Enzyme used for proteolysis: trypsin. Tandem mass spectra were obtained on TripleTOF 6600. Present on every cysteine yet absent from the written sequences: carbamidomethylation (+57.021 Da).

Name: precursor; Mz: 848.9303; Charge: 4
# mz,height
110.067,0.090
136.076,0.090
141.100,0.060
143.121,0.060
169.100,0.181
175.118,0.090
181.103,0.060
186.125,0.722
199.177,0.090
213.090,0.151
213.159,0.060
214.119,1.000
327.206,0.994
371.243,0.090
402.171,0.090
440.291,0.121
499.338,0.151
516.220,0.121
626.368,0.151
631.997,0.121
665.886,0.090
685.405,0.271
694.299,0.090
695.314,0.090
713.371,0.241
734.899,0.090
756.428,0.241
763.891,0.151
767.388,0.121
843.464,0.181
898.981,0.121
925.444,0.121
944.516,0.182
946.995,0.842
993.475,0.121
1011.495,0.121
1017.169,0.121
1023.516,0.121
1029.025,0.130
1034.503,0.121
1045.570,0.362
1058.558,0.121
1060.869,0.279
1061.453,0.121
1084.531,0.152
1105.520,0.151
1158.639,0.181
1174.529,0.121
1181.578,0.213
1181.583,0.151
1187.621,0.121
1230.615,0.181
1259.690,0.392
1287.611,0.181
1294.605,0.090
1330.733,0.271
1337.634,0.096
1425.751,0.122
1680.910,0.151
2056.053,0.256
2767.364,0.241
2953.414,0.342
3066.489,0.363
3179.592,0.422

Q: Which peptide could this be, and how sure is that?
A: NVIIWGNHSSTQYPDVNHATLTTSAGEKPVR (prob. 99%)

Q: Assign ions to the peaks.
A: {"136.076": "imm(Y)", "175.118": "y1", "186.125": "y3 2+", "213.159": "int. VI", "214.119": "b2", "327.206": "b3", "371.243": "y3", "440.291": "b4", "499.338": "y4", "626.368": "b5", "685.405": "y6", "756.428": "y7", "843.464": "y8", "944.516": "y9", "946.995": "y18 2+", "1045.570": "y10", "1158.639": "y11", "1259.690": "y12", "1330.733": "y13", "1337.634": "b12", "1680.910": "y16", "2056.053": "y19", "2767.364": "y26", "2953.414": "y27", "3066.489": "y28", "3179.592": "y29"}

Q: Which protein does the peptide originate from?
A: Malate dehydrogenase (CEY00_Acc04163, A0A2R6RUT0), residues 181 to 211.

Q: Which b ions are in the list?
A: b2, b3, b4, b5 and b12.

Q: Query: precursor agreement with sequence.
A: Against the calculated m/z of 848.9300, the error is +0.3 ppm.

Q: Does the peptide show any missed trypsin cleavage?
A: None were missed.